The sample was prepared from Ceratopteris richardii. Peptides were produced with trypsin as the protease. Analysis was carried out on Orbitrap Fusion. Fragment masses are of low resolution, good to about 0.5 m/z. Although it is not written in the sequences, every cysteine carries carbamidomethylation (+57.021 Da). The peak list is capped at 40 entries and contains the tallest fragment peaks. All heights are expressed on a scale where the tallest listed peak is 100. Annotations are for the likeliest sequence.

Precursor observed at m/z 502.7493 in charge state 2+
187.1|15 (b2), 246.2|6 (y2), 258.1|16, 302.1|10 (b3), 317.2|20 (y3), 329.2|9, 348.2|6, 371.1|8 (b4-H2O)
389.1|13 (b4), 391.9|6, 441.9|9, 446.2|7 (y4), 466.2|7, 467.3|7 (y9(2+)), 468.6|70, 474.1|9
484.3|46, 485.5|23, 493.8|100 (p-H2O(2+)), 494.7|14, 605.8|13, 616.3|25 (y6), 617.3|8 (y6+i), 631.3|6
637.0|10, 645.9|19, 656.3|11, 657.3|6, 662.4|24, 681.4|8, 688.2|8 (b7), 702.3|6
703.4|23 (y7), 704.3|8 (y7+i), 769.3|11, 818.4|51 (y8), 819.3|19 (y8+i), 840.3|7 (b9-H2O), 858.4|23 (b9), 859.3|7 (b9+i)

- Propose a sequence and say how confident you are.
  ADDSIGEAVK (almost certain, 99%)

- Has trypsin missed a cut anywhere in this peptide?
  None present.